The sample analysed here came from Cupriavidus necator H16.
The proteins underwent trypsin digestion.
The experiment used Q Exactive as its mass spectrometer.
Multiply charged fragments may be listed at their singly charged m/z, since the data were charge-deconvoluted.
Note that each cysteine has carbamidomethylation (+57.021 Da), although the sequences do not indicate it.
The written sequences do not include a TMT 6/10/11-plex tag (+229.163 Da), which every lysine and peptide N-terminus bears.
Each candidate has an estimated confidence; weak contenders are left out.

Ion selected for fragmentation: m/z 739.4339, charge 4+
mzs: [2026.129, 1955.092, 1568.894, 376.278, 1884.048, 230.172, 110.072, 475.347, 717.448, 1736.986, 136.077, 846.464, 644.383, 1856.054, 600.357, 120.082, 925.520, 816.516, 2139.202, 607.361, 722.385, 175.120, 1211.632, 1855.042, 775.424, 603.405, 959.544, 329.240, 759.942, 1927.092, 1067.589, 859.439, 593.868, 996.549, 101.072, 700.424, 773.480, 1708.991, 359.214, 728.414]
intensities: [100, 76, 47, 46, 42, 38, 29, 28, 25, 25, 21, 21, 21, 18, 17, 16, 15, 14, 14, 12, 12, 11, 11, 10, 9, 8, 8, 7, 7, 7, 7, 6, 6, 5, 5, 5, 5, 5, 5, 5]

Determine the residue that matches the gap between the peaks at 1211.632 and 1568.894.
Difference 357.262, in line with lysine (K) with a TMT 6/10/11-plex tag (residue mass 357.258).

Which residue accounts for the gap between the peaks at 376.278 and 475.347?
The gap comes to 99.069. The residue that fits is valine (V), residue mass 99.068.

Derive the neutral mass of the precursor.
First m/z − 1.00728, then × 4: 2953.706 Da.

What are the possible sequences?
VLSDMAIHDKPAFAAIVNQVK - confident, 99%

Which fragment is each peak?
{"imm. Q": 101.072, "imm. H": 110.072, "imm. F": 120.082, "tag ion": 230.172, "b1": 329.240, "y1": 376.278, "y2": 475.347, "y3": 603.405, "b4": 644.383, "y4-NH3": 700.424, "y4": 717.448, "b5": 775.424, "y5": 816.516, "b6": 846.464, "b7": 959.544, "b9": 1211.632, "b10": 1568.894, "a12": 1708.991, "b12": 1736.986, "a13": 1856.054, "b13": 1884.048, "a14": 1927.092, "b14": 1955.092, "b15": 2026.129, "b16": 2139.202}

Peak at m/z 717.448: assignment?
m/z 717.448: y4, the last 4 residues (NQVK), charge 1+.

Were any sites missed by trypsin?
There are none.

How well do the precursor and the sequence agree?
Computed m/z 739.4331, giving +1.1 ppm error.

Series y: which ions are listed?
y1, y2, y3, y4 and y5.